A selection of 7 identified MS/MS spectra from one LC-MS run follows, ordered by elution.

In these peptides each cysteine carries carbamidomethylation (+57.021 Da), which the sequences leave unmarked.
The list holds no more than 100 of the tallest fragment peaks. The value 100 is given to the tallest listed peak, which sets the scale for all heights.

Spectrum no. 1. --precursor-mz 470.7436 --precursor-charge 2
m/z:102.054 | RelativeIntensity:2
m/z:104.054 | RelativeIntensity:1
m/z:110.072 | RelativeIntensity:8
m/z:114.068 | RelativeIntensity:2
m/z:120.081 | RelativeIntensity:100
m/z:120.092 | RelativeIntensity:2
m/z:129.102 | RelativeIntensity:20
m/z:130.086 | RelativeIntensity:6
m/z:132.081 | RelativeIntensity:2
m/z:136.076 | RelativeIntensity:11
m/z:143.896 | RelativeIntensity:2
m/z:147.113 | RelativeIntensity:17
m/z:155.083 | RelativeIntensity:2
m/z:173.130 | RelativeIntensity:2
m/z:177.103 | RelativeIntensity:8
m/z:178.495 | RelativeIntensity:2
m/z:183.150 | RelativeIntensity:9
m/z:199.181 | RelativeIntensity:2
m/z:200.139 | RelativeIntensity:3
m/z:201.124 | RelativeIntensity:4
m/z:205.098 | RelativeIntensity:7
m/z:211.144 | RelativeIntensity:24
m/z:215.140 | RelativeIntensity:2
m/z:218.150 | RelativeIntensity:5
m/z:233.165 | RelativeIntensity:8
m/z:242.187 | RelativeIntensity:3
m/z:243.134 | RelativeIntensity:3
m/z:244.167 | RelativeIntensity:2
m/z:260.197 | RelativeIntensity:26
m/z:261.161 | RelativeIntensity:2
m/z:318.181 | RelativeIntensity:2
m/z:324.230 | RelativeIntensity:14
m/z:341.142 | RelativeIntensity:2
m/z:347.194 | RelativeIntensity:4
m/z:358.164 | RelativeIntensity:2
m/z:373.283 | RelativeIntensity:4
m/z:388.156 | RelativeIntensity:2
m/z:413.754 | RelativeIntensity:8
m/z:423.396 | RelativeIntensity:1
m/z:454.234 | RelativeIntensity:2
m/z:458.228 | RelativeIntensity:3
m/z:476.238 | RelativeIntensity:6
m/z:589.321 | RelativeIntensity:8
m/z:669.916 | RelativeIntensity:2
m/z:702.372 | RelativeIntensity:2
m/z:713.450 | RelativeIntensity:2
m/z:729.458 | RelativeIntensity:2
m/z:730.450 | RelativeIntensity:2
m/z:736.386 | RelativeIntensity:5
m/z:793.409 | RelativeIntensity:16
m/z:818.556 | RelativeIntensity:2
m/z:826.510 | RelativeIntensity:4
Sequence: FGFLEEAK [near certain]
Termini: one end was not made by the enzyme
Order taken from the database: none
Ion assignments: {"y1": 147.11, "y2": 218.15, "y3": 347.19, "y4": 476.24, "y5": 589.32, "y6": 736.39, "y7": 793.41, "b2": 205.10, "y1-H2O": 129.10, "y1-NH3": 130.09, "y2-H2O": 200.14, "y2-NH3": 201.12, "y4-H2O": 458.23, "a2": 177.10, "internal-LE-CO": 215.14, "internal-FL-CO": 233.17, "internal-LE": 243.13, "internal-FL": 261.16, "internal-GFL": 318.18, "imm. E": 102.05, "imm. F": 120.08}

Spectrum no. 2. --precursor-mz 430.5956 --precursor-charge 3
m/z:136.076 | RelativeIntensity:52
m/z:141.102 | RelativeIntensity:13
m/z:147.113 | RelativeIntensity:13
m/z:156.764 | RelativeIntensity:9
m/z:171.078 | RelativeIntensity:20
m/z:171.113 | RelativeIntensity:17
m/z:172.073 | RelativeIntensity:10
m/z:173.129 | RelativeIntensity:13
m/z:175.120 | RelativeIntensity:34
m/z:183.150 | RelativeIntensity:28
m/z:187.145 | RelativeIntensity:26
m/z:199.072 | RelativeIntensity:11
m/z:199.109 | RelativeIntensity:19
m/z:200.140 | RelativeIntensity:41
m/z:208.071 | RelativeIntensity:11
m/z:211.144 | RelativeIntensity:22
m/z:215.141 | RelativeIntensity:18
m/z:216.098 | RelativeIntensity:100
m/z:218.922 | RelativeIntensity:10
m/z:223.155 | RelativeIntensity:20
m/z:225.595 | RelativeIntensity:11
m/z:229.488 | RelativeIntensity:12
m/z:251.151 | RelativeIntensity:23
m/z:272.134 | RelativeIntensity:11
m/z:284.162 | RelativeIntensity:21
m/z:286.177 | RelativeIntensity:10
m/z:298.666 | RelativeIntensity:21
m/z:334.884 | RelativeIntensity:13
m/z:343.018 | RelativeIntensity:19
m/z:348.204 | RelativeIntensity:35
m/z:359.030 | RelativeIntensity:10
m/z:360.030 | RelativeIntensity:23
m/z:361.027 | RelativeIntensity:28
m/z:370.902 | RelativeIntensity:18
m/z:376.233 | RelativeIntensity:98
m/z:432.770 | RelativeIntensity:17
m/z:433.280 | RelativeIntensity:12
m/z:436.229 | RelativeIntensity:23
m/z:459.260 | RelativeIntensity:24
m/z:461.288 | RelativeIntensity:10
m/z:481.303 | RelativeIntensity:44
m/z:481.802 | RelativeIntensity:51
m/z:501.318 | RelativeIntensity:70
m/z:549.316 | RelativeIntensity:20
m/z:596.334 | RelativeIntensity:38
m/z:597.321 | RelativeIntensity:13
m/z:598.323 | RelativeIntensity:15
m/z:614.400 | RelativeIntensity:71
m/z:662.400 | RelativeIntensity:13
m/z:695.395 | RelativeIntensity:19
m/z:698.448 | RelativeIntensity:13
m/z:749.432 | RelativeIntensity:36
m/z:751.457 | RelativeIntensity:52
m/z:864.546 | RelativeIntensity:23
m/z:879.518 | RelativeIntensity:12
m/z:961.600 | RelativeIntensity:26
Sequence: TNIPLHILVNR [near certain]
Termini: one end was not made by the enzyme
Order taken from the database: T1-N2, L8-N10
Ion assignments: {"y1": 175.12, "y4": 501.32, "y5": 614.40, "y6": 751.46, "y6++": 376.23, "y7": 864.55, "y7++": 432.77, "y8": 961.60, "y8++": 481.30, "b2": 216.10, "y2-NH3": 272.13, "b2-NH3": 199.07, "internal-PLH": 348.20, "internal-IPLH": 461.29, "y8++ isotope": 481.80}

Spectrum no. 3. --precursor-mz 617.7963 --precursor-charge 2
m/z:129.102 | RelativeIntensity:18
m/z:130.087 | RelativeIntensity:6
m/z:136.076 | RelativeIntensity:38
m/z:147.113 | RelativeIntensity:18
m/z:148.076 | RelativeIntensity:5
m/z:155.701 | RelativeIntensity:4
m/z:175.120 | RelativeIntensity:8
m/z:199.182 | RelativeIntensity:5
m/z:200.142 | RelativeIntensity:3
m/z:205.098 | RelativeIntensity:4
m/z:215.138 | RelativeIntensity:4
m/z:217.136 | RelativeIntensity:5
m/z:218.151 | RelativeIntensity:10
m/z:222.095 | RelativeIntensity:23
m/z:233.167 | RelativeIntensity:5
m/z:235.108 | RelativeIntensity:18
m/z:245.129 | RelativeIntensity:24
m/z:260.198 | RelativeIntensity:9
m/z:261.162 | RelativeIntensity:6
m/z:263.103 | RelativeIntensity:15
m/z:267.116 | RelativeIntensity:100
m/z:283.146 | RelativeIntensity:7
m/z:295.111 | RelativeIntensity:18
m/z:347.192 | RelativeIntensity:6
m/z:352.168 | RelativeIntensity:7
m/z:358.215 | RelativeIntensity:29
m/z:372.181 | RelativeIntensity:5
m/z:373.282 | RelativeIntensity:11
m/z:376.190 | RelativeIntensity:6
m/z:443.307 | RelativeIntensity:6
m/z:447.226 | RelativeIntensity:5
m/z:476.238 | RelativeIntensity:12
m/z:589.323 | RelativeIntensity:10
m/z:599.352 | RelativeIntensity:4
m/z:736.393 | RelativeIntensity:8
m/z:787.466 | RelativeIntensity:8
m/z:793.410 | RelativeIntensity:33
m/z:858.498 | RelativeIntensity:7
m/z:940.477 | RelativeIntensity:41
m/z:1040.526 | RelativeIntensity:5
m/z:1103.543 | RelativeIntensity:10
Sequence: MYFGFLEEAK [near certain]
Termini: one end was not made by the enzyme
Order taken from the database: none
Ion assignments: {"y1": 147.11, "y2": 218.15, "y3": 347.19, "y4": 476.24, "y5": 589.32, "y6": 736.39, "y7": 793.41, "y8": 940.48, "y9": 1103.54, "b2": 295.11, "y1-H2O": 129.10, "y1-NH3": 130.09, "y2-H2O": 200.14, "a2": 267.12, "internal-FG": 205.10, "internal-FL-CO": 233.17, "internal-FL": 261.16, "internal-FGF": 352.17, "internal-GFLE": 447.23, "imm. Y": 136.08}

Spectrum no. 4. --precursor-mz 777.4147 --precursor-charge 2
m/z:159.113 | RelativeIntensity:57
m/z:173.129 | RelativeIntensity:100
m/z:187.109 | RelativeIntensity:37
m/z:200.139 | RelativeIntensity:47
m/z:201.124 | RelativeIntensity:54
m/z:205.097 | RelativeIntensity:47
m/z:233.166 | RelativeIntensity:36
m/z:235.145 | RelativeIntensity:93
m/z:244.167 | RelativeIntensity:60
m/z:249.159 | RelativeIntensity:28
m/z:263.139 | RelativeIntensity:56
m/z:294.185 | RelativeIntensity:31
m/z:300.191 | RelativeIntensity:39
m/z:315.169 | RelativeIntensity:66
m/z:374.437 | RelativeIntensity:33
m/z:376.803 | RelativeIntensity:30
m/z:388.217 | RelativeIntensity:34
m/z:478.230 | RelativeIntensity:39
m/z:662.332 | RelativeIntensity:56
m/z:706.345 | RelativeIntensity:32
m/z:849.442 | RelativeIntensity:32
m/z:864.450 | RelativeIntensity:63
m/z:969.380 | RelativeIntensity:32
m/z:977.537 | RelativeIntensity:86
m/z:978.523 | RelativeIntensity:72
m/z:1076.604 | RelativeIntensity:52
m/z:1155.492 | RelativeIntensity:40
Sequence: SLNYVLGLEGVDFK [very likely]
Termini: one end was not made by the enzyme
Order taken from the database: S1-L2, G7-D12, F13-K14
Ion assignments: {"y2": 294.19, "y8": 864.45, "y9": 977.54, "y10": 1076.60, "b2": 201.12, "b3": 315.17, "b4": 478.23, "a2": 173.13}

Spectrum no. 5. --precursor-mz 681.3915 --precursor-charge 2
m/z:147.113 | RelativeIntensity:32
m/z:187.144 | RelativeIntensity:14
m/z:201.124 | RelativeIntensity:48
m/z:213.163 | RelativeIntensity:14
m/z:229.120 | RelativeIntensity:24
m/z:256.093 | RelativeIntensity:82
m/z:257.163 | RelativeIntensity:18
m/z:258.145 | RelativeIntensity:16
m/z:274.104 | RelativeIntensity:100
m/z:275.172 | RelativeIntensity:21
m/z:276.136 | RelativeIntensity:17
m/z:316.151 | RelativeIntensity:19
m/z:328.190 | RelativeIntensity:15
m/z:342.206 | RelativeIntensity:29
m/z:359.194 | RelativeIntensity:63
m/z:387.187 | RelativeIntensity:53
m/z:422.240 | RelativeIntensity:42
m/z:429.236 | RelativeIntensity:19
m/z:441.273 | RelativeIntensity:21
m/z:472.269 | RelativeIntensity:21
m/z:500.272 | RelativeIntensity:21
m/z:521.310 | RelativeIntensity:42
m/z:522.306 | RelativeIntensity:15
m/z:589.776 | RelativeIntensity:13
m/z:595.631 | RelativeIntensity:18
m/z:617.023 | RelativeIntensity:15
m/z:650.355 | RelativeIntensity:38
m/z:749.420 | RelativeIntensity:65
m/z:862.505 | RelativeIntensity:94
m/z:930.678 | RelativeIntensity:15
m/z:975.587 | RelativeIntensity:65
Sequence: ASDILLVEVFQK [near certain]
Termini: one end was not made by the enzyme
Order taken from the database: A1-D3
Ion assignments: {"y1": 147.11, "y2": 275.17, "y3": 422.24, "y4": 521.31, "y5": 650.36, "y6": 749.42, "y7": 862.51, "y8": 975.59, "b3": 274.10, "b4": 387.19, "b5": 500.27, "y2-H2O": 257.16, "y2-NH3": 258.15, "b3-H2O": 256.09, "a4": 359.19, "internal-DI-CO": 201.12, "internal-DI": 229.12, "internal-FQ": 276.14, "internal-SDI": 316.15, "internal-VEV": 328.19, "internal-SDIL": 429.24, "internal-LVEV": 441.27}

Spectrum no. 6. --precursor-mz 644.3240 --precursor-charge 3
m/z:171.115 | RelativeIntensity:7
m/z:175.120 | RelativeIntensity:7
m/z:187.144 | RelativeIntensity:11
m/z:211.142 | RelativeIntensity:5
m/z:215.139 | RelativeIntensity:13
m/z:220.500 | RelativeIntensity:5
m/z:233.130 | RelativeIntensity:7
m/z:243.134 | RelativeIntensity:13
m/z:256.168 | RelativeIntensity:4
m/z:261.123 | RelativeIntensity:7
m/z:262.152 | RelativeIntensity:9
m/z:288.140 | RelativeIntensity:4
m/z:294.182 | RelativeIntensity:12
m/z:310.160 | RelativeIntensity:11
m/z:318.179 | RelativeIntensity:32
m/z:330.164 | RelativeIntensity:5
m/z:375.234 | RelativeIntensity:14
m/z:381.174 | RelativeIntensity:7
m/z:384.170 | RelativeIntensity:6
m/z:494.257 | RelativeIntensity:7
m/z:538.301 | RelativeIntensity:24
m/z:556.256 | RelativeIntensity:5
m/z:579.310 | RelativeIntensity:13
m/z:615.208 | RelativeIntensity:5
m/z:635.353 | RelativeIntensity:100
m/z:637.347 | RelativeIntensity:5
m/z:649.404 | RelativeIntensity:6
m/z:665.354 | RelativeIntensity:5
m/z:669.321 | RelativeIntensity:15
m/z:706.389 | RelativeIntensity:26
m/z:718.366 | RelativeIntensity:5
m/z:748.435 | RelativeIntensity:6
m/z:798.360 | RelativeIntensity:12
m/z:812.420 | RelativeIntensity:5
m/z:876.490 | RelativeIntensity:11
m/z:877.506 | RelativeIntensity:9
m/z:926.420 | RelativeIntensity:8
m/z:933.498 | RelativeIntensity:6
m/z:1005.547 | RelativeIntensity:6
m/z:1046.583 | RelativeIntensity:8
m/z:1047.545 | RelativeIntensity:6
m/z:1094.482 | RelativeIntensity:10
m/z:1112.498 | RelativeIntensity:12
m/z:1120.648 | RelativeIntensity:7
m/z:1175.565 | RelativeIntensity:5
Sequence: AALELFEQEGLAPYLSR, carrying an aluminium ion in place of three protons (+23.958 Da) at an undetermined site [very likely]
Ion assignments: {"y1": 175.12, "y2": 262.15, "y3": 375.23, "y4": 538.30, "y5": 635.35, "y5++": 318.18, "y6": 706.39, "y8": 876.49, "y9": 1005.55, "b3": 256.17, "b6": 669.32, "b7": 798.36, "b8": 926.42, "b10": 1112.50, "b10-H2O": 1094.48, "internal-GL": 171.12, "internal-PY-CO": 233.13, "internal-PY": 261.12}

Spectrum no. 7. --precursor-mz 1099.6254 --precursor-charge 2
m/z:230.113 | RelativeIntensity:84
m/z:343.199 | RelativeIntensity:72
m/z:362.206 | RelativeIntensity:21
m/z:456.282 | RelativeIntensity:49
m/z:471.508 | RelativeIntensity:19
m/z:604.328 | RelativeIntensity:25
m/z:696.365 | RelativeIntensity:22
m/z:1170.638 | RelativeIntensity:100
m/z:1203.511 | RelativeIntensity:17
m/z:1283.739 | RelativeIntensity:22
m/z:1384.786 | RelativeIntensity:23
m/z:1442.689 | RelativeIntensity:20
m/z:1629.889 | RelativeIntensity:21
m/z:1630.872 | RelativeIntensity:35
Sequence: TQIILSSATLPQEVLEITNK [very likely]
Termini: one end was not made by the enzyme
Order taken from the database: T1-Q2, S6-A8, P11-L15, E16-I17, T18-K20
Ion assignments: {"y3": 362.21, "y5": 604.33, "y10": 1170.64, "y11": 1283.74, "y12": 1384.79, "y15": 1629.89, "b2": 230.11, "b3": 343.20, "b4": 456.28}

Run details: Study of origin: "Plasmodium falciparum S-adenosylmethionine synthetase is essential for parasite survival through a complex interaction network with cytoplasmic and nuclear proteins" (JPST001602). Sample details: organism: Plasmodium falciparum; strain: NF54; extract: streptavidin pull-down of biotinylated proteins; method: nanoLC-MS/MS Orbitrap Exploris 480 DDA positive mode. The proteins underwent trypsin digestion. Frag. method: HCD.